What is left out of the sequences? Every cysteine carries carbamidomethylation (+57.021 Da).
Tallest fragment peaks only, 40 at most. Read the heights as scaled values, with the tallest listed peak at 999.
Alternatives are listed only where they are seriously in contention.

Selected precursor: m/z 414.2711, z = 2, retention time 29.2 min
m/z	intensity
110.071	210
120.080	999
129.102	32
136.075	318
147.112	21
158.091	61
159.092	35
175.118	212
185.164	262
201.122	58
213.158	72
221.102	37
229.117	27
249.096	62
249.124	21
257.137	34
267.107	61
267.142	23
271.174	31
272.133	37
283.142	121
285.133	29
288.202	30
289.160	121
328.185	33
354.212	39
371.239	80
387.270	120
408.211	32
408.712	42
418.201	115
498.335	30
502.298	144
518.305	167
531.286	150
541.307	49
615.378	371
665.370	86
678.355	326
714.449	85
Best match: LVIDVIR (confident)
Modifications: none
Elemental formula: C38H70N10O10
Backbone bonds with an ion: 6 of 6
From protein: Structural maintenance of chromosomes protein 1A (Smc1a, Q9CU62)
Position in protein: 593-599
Organism: Mus musculus
Neutral mass: 826.528 Da
Explained peaks:
158.09: y1-NH3
175.12: y1
185.16: a2
213.16: b2
271.17: y2-NH3
288.20: y2
328.19: VID internal
387.27: y3
502.30: y4
615.38: y5
714.45: y6

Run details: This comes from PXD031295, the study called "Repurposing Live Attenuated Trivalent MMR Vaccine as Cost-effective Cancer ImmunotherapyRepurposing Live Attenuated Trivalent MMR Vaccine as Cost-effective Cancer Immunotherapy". The specimen is from Mus musculus. Sample conditions: strain: Hepa 1-6 syngeneic tumor; material: tumor tissue, formalin-fixed paraffin-embedded. Digest: trypsin. Source instrument: Orbitrap Exploris 480.